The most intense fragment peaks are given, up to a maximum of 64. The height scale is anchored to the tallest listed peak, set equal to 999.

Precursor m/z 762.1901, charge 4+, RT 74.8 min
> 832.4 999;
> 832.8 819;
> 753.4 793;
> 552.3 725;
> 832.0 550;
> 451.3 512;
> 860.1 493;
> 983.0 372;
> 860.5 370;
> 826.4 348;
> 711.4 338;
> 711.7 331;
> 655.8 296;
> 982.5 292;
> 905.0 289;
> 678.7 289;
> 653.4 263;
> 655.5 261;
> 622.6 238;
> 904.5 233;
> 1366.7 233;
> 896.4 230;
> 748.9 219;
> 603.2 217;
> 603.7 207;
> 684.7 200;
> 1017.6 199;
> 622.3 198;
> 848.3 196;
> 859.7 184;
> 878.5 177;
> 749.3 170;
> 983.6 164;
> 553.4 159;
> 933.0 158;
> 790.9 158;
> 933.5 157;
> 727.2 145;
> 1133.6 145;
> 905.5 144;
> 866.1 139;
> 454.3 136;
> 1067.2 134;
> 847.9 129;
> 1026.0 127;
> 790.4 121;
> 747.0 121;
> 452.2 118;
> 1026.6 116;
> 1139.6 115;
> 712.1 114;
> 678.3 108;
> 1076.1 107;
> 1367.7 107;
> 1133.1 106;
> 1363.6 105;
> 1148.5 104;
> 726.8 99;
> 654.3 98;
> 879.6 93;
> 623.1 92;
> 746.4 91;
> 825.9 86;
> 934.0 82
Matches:
* [TMTpro]-VAK[TMTpro]PTFNNVDIGVSVDQTTK[TMTpro] [almost certain]
Matched intensity: 25%
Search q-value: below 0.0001
From protein: Cholesterol esterase (KY5_5546, A0A291QGF0)
Protein positions: 131-150
Protein's organism: Streptomyces formicae
Stretches of unproven order: V1-K3, P4-V9
Peaks accounted for: y(1) +K[TMTpro] = 451.3 | y(2) +T = 552.3 | y(3) +T = 653.4 | y(5) +DQ = 896.4 | b(3)++ +[TMTpro]-VAK[TMTpro] = 454.3 | b(9)++ = 790.4 | b(10)++ +D = 847.9 | b(11)++ +I = 905.0 | b(12)++ +G = 933.0 | b(13)++ +V = 983.0 | b(14)++ +S = 1026.0 | b(15)++ +V = 1076.1 | b(16)++ +D = 1133.6 | y(5)-H2O = 878.5 | y(1) 13C = 452.2 | y(3) 13C = 654.3

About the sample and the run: Source species: Streptomyces formicae. Sample details: material: whole-cell biomass; medium: SFM agar; time: 5 days growth. enzyme=trypsin. The spectra come from Orbitrap Eclipse, and fragmentation was by CID. Expect fragment mass errors of up to 0.5 m/z.